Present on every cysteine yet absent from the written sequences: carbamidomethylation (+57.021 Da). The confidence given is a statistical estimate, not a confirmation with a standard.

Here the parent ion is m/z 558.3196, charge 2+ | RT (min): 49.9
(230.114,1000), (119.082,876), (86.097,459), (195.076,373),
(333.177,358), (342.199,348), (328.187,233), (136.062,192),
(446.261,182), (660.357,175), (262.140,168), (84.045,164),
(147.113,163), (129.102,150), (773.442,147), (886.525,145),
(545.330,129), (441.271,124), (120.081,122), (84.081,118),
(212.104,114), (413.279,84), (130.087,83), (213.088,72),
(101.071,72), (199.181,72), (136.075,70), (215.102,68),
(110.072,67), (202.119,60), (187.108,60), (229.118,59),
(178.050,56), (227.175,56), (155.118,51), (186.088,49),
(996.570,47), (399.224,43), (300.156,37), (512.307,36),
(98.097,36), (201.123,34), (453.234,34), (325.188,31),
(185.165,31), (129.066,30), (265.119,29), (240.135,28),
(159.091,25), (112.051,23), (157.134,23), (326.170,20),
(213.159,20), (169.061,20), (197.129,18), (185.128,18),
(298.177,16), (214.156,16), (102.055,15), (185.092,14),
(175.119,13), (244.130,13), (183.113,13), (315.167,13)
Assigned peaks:
y1+ +K: 147.113
y2+ +D: 262.140
y3+ +A: 333.177
y4+ +I: 446.261
y5+ +V: 545.330
y6+ +D: 660.357
y7+ +I: 773.442
y8+ +L: 886.525
b2+ +TQ: 230.114
y1-H2O+: 129.102
y1-NH3+: 130.087
y2-H2O+: 244.130
y3-H2O+: 315.167
y9-H2O+: 996.570
b2-H2O+: 212.104
b2-NH3+: 213.088
b3-H2O+: 325.188
b3-NH3+: 326.170
a2+: 202.119
int IA-CO: 157.134
int IA: 185.128
int VI-CO: 185.165
int DV-CO: 187.108
int LI-CO: 199.181
int ID-CO: 201.123
int VI: 213.159
int DV: 215.102
int LI: 227.175
int ID: 229.118
int IAD: 300.156
int IDV: 328.187
int DVIA: 399.224
int LIDV: 441.271
imm Q-NH3: 84.045
imm K-NH3: 84.081
imm L/I: 86.097
imm Q: 101.071
Peptide call: TQLIDVIADK (0.99)
PTMs: none; Monoisotopic mass: 1114.6234 Da; Explained intensity: 64%; Bonds covered: 8 of 9; Precursor neutral mass: 1114.625 Da; Stretches of unproven order: T1-Q2

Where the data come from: Phosphopeptide enrichment by HAMMOC; proteomics LC-MS/MS processed with MaxQuant. Protease for the digest: trypsin.